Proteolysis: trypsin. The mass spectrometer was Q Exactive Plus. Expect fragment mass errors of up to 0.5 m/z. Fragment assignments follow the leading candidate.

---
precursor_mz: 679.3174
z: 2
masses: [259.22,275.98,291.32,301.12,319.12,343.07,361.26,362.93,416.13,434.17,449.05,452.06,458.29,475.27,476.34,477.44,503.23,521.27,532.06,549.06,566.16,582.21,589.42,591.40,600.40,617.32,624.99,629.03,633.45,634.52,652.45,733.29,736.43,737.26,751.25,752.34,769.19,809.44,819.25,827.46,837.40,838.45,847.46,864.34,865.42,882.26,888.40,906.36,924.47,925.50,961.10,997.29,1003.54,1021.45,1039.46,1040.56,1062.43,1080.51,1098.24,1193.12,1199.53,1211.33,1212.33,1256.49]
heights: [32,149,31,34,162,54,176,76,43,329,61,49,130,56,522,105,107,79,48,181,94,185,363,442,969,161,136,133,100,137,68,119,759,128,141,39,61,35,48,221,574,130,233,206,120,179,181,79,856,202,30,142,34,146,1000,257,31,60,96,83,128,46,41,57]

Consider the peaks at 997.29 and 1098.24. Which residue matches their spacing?
A difference of 100.95 is observed; it matches threonine (T), residue mass 101.05.

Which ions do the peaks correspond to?
291.32,a3
301.12,b3-H2O
319.12,b3
361.26,y3
416.13,b4-H2O
434.17,b4
458.29,y4-H2O
476.34,y4
477.44,y4 isotope
503.23,b5-H2O
521.27,b5
589.42,y5
591.40,y10-H2O++
600.40,y10++
629.03,y11++
736.43,y6
737.26,y6 isotope
751.25,b7-H2O
752.34,b7-H2O isotope
769.19,b7
837.40,y7
838.45,y7 isotope
864.34,b8-H2O
865.42,b8-H2O isotope
882.26,b8
906.36,y8-H2O
924.47,y8
925.50,y8 isotope
997.29,b9
1021.45,y9-H2O
1039.46,y9
1040.56,y9 isotope
1080.51,b10-H2O
1098.24,b10
1199.53,y10
1256.49,y11

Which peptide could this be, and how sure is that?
{"TGC[Carbamidomethyl]DSTFLDTIK": 0.99}